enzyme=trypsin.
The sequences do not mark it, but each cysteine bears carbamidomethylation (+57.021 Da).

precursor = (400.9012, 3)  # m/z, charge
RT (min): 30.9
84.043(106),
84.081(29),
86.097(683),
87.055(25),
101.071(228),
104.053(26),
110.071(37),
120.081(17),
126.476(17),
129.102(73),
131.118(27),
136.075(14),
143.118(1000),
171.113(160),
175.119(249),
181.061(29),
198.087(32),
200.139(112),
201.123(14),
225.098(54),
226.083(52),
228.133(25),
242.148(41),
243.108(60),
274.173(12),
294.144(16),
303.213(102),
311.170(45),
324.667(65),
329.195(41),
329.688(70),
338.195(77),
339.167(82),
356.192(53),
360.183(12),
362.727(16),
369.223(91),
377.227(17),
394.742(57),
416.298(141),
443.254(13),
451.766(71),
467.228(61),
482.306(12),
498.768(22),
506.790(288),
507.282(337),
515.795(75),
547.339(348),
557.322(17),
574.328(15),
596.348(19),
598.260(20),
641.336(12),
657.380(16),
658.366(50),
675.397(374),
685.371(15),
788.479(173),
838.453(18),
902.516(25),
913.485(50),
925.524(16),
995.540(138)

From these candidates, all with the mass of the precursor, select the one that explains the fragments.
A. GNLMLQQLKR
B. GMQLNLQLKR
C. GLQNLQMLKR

Option: C; peptide: GLQNLQMLKR.

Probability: 0.99
Peak labels: 84.081 immonium K-NH3; 86.097 immonium L/I; 87.055 immonium N; 101.071 immonium Q; 104.053 immonium M; 143.118 a(2); 171.113 b(2); 175.119 y(1); 200.139 y(3)-NH3²⁺; 228.133 internal NL; 242.148 internal LQ; 243.108 internal QN; 274.173 y(4)²⁺; 303.213 y(2); 329.688 y(5)-NH3²⁺; 356.192 internal LQN; 394.742 y(6)²⁺; 416.298 y(3); 443.254 y(7)-NH3²⁺; 451.766 y(7)²⁺; 507.282 y(8)-NH3²⁺; 515.795 y(8)²⁺; 547.339 y(4); 658.366 y(5)-NH3; 675.397 y(5); 788.479 y(6); 902.516 y(7)